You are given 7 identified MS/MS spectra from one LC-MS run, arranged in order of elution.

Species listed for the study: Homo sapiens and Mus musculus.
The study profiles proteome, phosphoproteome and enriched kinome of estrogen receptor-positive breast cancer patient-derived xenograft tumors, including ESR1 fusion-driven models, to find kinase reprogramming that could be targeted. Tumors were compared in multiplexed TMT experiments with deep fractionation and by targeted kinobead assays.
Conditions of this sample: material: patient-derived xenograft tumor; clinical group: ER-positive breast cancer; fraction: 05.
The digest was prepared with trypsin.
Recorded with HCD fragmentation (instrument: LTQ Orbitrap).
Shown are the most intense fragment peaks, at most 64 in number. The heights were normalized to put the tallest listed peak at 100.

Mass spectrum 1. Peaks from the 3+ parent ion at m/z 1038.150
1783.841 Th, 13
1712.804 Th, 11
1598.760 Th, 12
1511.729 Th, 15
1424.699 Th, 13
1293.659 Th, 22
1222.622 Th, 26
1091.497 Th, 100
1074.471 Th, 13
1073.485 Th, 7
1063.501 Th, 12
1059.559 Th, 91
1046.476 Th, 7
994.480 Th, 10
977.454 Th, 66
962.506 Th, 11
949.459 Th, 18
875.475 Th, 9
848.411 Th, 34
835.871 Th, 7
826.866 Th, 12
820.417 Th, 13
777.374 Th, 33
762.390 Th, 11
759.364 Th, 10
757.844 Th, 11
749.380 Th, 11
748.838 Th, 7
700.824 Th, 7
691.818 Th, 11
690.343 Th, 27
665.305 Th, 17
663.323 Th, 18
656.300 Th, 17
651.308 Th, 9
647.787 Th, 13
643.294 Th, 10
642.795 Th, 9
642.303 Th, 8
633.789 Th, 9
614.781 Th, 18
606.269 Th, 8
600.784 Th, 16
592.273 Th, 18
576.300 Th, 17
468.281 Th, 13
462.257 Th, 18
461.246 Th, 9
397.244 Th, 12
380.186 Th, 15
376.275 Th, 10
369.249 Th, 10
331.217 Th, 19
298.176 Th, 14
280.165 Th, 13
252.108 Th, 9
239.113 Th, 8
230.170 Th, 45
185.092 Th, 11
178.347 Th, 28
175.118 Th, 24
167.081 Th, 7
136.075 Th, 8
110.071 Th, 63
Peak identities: 110.07 = imm. H, 136.08 = imm. Y, 167.08 = internal-PS-H2O, 175.12 = y1, 185.09 = internal-PS, 230.17 = cleaved tag, 239.11 = internal-HT, 252.11 = internal-NH, 280.17 = internal-PSL-H2O, 298.18 = internal-PSL, 331.22 = b1, 397.24 = internal-PSLV, 461.25 = y4, 462.26 = b2, 468.28 = internal-PSLVA, 576.30 = b3, 606.27 = b9-NH3 2+, 614.78 = b9 2+, 656.30 = b10-H2O 2+, 663.32 = y6, 665.31 = b10 2+, 690.34 = b4, 691.82 = b11-H2O 2+, 700.82 = b11 2+, 748.84 = b12-H2O 2+, 749.38 = a5, 757.84 = b12 2+, 759.36 = b5-H2O, 762.39 = y7, 777.37 = b5, 820.42 = a6, 835.87 = b14-H2O 2+, 848.41 = b6, 875.48 = y8, 949.46 = a7, 962.51 = y9, 977.45 = b7, 1059.56 = y10, 1063.50 = a8, 1073.49 = b8-H2O, 1074.47 = b8-NH3, 1091.50 = b8, 1222.62 = y11, 1293.66 = y12, 1424.70 = y13, 1511.73 = y14, 1598.76 = y15, 1712.80 = y16, 1783.84 = y17
Sequence: [+229.1629]-TMNNSAENHTANSSMAYPSLVAMASQR
Confidence: 99%
Runners-up: none

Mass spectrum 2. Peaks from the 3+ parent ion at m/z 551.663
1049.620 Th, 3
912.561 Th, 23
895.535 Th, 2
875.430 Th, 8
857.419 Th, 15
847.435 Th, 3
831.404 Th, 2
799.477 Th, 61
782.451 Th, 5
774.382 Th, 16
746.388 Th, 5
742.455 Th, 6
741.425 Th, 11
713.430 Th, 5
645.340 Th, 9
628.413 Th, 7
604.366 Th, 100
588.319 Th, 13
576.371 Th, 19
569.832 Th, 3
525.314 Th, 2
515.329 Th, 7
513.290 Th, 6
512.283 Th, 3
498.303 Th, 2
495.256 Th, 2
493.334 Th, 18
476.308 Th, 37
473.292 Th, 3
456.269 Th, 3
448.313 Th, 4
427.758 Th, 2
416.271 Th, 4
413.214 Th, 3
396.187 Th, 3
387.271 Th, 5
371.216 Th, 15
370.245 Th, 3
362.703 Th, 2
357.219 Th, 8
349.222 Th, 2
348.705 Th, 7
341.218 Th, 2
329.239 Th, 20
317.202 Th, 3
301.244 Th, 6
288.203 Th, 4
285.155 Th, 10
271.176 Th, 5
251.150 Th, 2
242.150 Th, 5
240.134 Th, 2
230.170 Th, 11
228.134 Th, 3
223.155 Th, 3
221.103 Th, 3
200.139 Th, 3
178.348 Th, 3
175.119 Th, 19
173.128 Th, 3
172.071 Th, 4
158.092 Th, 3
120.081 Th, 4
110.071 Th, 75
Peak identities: 110.07 = imm. H, 120.08 = imm. F, 158.09 = y1-NH3, 172.07 = internal-GN, 175.12 = y1, 200.14 = internal-NL-CO, 223.16 = internal-HL-CO, 228.13 = internal-NL, 230.17 = cleaved tag, 242.15 = internal-LQ, 251.15 = internal-HL, 271.18 = y2-NH3, 285.16 = internal-LGN, 288.20 = y2, 301.24 = a1, 329.24 = b1, 341.22 = internal-LQV, 362.70 = b4-NH3 2+, 370.25 = y3-NH3, 371.22 = b4 2+, 387.27 = y3, 413.21 = internal-GNLQ, 427.76 = b5 2+, 448.31 = a2, 456.27 = b6 2+, 476.31 = b2, 498.30 = y4-NH3, 513.29 = b7 2+, 515.33 = y4, 525.31 = y9 2+, 569.83 = b8 2+, 576.37 = a3, 604.37 = b3, 628.41 = y5, 713.43 = a4, 741.43 = b4, 742.46 = y6, 782.45 = y7-NH3, 799.48 = y7, 895.54 = y8-NH3, 912.56 = y8, 1049.62 = y9
Sequence: [+229.1629]-VFQHLGNLQVLR
Confidence: 99%
Runners-up: none

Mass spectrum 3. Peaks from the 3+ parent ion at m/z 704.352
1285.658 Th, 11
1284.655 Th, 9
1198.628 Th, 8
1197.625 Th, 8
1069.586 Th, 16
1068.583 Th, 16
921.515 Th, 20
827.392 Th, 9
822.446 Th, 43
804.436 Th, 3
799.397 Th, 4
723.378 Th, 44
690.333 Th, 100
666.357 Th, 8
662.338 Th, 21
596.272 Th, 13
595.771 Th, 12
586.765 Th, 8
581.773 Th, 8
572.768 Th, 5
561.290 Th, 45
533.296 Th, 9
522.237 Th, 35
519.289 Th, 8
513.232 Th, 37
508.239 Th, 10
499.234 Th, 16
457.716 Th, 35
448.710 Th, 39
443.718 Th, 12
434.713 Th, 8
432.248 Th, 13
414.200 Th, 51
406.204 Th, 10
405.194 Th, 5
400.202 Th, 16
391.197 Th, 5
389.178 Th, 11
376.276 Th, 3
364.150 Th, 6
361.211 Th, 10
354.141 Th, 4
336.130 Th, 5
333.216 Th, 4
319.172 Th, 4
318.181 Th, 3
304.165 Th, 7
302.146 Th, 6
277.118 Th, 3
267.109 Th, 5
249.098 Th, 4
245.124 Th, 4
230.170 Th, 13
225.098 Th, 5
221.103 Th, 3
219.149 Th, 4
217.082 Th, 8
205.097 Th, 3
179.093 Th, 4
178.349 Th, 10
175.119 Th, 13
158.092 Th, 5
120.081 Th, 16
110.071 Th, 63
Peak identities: 110.07 = imm. H, 120.08 = imm. F, 158.09 = y1-NH3, 175.12 = y1, 205.10 = internal-GF, 217.08 = internal-SE, 225.10 = internal-HS, 230.17 = cleaved tag, 245.12 = y2-NH3, 249.10 = internal-EH-H2O, 267.11 = internal-EH, 277.12 = internal-EF, 302.15 = y3-NH3, 304.17 = internal-VGF, 318.18 = internal-GFI, 319.17 = y3, 333.22 = a1, 336.13 = internal-EHS-H2O, 354.14 = internal-EHS, 361.21 = b1, 364.15 = internal-SEF, 389.18 = y4-NH3, 405.19 = b5-H2O 2+, 406.20 = y4, 414.20 = b5 2+, 432.25 = b2, 448.71 = b6-H2O 2+, 457.72 = b6 2+, 513.23 = b7-H2O 2+, 519.29 = y5, 522.24 = b7 2+, 533.30 = a3, 561.29 = b3, 586.77 = b8-H2O 2+, 595.77 = b8 2+, 596.27 = b8 2+ iso1, 662.34 = a4, 666.36 = y6, 690.33 = b4, 723.38 = y7, 799.40 = a5, 804.44 = y8-H2O, 822.45 = y8, 827.39 = b5, 921.52 = y9, 1068.58 = y10, 1069.59 = y10 iso1, 1197.63 = y11, 1198.63 = y11 iso1, 1284.66 = y12, 1285.66 = y12 iso1
Sequence: [+229.1629]-MAEEHSEFVVGFISGSR
Confidence: 99%
Runners-up: none

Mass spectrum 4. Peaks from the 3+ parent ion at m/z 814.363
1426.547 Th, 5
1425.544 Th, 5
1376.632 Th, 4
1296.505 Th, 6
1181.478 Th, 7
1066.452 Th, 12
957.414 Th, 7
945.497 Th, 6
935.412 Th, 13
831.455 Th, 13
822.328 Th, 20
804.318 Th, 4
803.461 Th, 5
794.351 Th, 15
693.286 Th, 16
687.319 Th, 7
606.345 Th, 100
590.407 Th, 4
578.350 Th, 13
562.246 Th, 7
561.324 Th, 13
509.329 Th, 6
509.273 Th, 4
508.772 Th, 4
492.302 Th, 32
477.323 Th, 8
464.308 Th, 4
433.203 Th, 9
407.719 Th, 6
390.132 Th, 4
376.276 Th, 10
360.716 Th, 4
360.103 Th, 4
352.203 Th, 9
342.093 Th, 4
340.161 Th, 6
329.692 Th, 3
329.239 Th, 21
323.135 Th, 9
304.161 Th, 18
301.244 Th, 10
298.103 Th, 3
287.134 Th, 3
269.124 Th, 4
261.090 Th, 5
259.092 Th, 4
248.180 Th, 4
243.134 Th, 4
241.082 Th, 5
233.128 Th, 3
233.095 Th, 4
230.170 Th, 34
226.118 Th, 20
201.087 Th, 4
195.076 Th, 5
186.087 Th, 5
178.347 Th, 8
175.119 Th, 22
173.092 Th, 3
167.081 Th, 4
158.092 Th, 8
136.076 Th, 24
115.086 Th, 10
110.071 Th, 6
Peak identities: 136.08 = imm. Y, 158.09 = y1-NH3, 173.09 = internal-AE-CO, 175.12 = y1, 186.09 = internal-NA, 201.09 = internal-AE, 226.12 = internal-PQ, 230.17 = cleaved tag, 233.10 = internal-EM-CO, 241.08 = internal-EE-H2O, 243.13 = internal-IE, 259.09 = internal-EE, 261.09 = internal-EM, 287.13 = y2-NH3, 301.24 = a1, 304.16 = y2, 329.24 = b1, 340.16 = internal-NPQ, 342.09 = internal-EDD-H2O, 360.10 = internal-EDD, 390.13 = internal-EME, 433.20 = y3, 464.31 = a2, 492.30 = b2, 562.25 = y4, 578.35 = a3, 606.35 = b3, 693.29 = y5, 803.46 = a5, 804.32 = y6-H2O, 822.33 = y6, 831.46 = b5, 935.41 = y7, 945.50 = b6, 1066.45 = y8, 1181.48 = y9, 1296.51 = y10, 1425.54 = y11, 1426.55 = y11 iso1
Sequence: [+229.1629]-VYNPQNAEDDMIEMEEER
Confidence: 99%
Runners-up: none

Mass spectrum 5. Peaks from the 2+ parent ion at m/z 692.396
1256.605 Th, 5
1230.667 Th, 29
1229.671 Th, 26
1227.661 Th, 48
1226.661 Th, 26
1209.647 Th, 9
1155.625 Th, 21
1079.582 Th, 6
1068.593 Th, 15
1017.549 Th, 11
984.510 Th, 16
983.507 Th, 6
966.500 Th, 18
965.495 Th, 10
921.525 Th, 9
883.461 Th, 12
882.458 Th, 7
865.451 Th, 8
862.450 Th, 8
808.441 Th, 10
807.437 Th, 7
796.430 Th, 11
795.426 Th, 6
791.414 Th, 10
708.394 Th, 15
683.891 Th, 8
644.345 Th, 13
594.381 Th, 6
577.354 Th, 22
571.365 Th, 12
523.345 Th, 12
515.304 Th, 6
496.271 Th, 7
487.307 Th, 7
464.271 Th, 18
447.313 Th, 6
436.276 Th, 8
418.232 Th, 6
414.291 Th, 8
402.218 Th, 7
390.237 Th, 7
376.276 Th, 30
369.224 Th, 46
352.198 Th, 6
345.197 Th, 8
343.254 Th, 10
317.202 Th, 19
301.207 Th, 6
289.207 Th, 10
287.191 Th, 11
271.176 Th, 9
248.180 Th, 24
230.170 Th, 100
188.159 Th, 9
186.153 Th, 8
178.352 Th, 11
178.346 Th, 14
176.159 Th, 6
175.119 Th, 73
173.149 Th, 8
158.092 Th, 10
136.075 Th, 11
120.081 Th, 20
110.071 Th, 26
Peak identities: 120.08 = imm. F, 158.09 = y1-NH3, 175.12 = y1, 230.17 = cleaved tag, 271.18 = y2-NH3, 289.21 = a1, 317.20 = b1, 436.28 = a2, 464.27 = b2, 577.35 = b3, 708.39 = b4, 795.43 = b5, 807.44 = y7, 882.46 = b6, 965.50 = b7-H2O, 983.51 = b7
Sequence: [+229.1629]-SFIMSSTLIR
Confidence: 99%
Runners-up: none
Likely interfering peptide: [+229.1629]-DGIEFAFK[+229.1629] (2+, m/z 692.89): 376.28 = y1, 402.22 = b2, 515.30 = b3, 523.35 = y2, 594.38 = y3, 644.35 = b4, 791.41 = b5, 862.45 = b6

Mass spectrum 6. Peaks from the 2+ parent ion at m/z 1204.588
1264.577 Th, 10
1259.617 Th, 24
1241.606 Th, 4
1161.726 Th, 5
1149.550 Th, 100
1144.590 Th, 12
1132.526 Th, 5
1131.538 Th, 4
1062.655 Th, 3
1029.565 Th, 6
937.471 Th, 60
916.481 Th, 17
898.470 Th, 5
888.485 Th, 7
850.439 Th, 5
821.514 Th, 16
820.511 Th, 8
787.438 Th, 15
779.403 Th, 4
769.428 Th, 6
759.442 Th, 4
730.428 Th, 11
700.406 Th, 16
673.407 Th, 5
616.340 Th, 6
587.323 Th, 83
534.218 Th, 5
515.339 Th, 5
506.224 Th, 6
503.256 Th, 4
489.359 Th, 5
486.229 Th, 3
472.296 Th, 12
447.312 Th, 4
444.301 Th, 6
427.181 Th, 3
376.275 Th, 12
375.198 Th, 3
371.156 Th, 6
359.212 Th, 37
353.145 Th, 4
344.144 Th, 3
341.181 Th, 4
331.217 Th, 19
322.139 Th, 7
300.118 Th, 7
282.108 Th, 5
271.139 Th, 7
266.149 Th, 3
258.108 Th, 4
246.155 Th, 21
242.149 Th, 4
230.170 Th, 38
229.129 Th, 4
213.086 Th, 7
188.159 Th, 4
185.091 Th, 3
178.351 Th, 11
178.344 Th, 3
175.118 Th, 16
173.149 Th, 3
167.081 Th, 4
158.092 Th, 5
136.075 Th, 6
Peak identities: 136.08 = imm. Y, 158.09 = y1-NH3, 175.12 = y1, 185.09 = internal-DP-CO, 213.09 = internal-DP, 229.13 = y2-NH3, 230.17 = cleaved tag, 242.15 = internal-LQ, 246.16 = y2, 258.11 = internal-QE, 282.11 = internal-PDS-H2O, 300.12 = internal-PDS, 322.14 = internal-SAY, 331.22 = a1, 344.14 = internal-LDD, 359.21 = b1, 371.16 = internal-PDSA, 375.20 = y3, 444.30 = a2, 472.30 = b2, 486.23 = y4-NH3, 503.26 = y4, 534.22 = internal-PDSAY, 587.32 = b3, 616.34 = y5, 700.41 = b4, 759.44 = a5, 769.43 = b5-H2O, 779.40 = y6, 787.44 = b5, 850.44 = y7, 888.49 = a6, 898.47 = b6-H2O, 916.48 = b6, 937.47 = y8, 1029.57 = b7, 1131.54 = y10-H2O, 1132.53 = y10-NH3, 1144.59 = b8, 1149.55 = y10, 1241.61 = b9-H2O, 1259.62 = b9, 1264.58 = y11
Sequence: [+229.1629]-ELDLSELDDPDSAYLQEAR
Confidence: 99%
Runners-up: none

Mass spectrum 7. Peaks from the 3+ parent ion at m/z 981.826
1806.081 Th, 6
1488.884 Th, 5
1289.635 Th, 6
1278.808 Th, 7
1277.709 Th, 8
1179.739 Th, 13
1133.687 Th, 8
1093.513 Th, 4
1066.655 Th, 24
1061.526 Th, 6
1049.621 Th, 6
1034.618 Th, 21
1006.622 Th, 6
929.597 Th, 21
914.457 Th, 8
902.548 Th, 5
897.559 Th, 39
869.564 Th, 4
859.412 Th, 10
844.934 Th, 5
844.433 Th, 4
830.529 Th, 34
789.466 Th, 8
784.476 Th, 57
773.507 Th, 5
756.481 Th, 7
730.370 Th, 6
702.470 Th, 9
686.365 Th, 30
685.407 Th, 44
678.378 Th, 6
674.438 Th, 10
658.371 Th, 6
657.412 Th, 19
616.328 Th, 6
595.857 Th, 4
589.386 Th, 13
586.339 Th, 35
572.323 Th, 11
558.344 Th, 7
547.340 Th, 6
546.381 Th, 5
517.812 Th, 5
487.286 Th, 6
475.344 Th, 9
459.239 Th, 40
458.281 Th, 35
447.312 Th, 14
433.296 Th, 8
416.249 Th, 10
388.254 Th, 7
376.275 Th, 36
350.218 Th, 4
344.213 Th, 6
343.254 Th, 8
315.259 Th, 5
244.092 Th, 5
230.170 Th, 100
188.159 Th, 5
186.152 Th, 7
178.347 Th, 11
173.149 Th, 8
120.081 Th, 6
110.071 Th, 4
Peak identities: 120.08 = imm. F, 230.17 = cleaved tag, 376.28 = y1, 388.25 = a1, 416.25 = b1, 433.30 = y2, 487.29 = b2, 547.34 = y3, 616.33 = b3, 678.38 = y4, 730.37 = b4, 844.43 = b12 2+, 844.93 = b12 2+ iso1, 859.41 = b5, 1093.51 = b7
Sequence: [+229.1629]-WAENEFSLRPIDSNTFEMNGK[+229.1629]
Confidence: 90%
Runners-up: none